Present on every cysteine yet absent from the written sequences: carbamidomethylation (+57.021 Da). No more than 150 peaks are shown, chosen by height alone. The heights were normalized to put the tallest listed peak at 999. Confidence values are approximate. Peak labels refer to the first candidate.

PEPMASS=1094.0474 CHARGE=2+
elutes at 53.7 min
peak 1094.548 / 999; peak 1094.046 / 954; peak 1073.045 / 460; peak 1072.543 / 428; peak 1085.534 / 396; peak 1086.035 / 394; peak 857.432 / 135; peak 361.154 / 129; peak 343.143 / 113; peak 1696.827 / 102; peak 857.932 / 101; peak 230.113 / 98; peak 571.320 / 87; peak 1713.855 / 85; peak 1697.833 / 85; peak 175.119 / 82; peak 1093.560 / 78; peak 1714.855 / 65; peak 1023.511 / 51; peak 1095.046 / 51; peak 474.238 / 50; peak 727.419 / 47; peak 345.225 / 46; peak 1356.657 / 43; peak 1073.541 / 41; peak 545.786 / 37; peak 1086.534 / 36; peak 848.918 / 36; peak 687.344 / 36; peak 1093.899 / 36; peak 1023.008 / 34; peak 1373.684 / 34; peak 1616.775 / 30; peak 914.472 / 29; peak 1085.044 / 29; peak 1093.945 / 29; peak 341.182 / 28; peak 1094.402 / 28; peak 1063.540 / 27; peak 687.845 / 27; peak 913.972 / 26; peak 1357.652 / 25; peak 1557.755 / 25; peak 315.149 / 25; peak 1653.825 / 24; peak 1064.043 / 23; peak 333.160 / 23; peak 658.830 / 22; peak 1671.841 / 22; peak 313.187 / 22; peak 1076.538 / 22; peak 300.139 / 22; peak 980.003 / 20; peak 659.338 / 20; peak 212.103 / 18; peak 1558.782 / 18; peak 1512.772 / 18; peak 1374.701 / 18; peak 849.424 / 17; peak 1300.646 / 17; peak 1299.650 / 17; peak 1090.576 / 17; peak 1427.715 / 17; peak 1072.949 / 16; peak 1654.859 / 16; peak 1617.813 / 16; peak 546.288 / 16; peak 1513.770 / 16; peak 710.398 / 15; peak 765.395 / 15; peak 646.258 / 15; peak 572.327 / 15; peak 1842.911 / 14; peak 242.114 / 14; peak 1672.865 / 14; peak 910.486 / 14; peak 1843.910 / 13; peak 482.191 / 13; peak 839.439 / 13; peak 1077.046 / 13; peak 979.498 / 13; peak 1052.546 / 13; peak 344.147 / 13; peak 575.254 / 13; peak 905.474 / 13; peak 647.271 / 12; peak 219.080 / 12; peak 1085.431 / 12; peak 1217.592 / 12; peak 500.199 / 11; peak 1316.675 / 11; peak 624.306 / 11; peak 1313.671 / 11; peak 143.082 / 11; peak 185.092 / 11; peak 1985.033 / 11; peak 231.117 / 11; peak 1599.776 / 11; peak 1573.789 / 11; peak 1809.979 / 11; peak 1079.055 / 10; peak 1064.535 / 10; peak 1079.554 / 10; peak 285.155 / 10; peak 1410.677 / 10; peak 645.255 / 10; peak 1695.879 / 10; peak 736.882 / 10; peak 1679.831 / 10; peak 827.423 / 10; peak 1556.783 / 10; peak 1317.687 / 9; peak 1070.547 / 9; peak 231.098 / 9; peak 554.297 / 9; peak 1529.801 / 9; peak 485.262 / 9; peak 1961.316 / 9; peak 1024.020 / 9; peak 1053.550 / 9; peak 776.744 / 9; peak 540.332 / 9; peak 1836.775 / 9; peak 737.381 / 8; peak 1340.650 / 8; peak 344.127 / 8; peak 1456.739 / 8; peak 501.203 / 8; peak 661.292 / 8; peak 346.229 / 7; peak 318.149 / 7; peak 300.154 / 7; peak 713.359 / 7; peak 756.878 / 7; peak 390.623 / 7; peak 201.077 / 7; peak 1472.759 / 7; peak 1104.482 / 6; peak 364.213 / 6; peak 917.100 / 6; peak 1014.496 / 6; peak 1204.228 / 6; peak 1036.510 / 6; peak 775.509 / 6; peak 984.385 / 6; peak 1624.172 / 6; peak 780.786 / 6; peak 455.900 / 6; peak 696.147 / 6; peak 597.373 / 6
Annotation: y1 +R at 175.119 | y3 +VA at 345.225 | y5 +PE at 571.320 | y6 +R at 727.419 | y9 +YAE at 1090.576 | y11 +PE at 1316.675 | y11++ at 658.830 | y12 +G at 1373.684 | y12++ at 687.344 | y13 +V at 1472.759 | y13++ at 736.882 | y14++ +G at 765.395 | y17++ +LPS at 913.972 | y18++ +M at 979.498 | y19++ +S at 1023.008 | b1 +[Carbamyl]-V at 143.082 | b2 +S at 230.113 | b3 +M at 361.154 | b4 +L at 474.238 | b15 at 1616.775 | y5-NH3 at 554.297 | y6-NH3 at 710.398 | y7-NH3 at 839.439 | y8-NH3 at 910.486 | y9-H2O at 1072.543 | y11-NH3 at 1299.650 | y12-NH3 at 1356.657 | y14-NH3++ at 756.878 | y17-NH3++ at 905.474 | y19-NH3++ at 1014.496 | b2-H2O at 212.103 | b3-H2O at 343.143 | a3 at 333.160 | precursor-H2O++ at 1085.044 | precursor-NH3++ at 1085.534 | precursor++ at 1094.046 | PS internal at 185.092 | SM internal at 219.080 | PSG internal at 242.114 | EVA internal at 300.154 | PSGV internal at 341.182 | b2 13C at 231.117 | b3-H2O 13C at 344.147 | y3 13C at 346.229 | y5 13C at 572.327 | y12++ 13C at 687.845 | y13++ 13C at 737.381 | y17++ 13C at 914.472 | y18++ 13C at 980.003 | y19++ 13C at 1023.511 | y19++ 13C2 at 1024.020 | y9-H2O 13C at 1073.541 | precursor-NH3++ 13C at 1086.035 | precursor-NH3++ 13C2 at 1086.534 | precursor++ 13C at 1094.548 | precursor++ 13C2 at 1095.046 | y11-NH3 13C at 1300.646 | y11 13C at 1317.687 | y12-NH3 13C at 1357.652
Match: [Carbamyl]-VSMLPSGVGPEYAERPEVAR
Chance of being right: 99%
Close rivals: none in contention
Elemental formula: C94H151N27O31S | Calculated monoisotopic mass: 2186.0790 Da | Precursor error: +0.6 ppm | Bonds covered: 13 of 19 | Order not fixed by the main ion series: P5-S6, P10-E11, Y12-E14, P16-E17, V18-A19

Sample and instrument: Material from Homo sapiens was analysed. Experimental condition: clinical group: histologically normal; time: adult; material: monocytes; extract: basic reversed-phase peptide fractionation; method: basic reversed-phase fractionation, LTQ Orbitrap Elite; fraction: 11. Proteolysis: trypsin. The fragments were produced by HCD.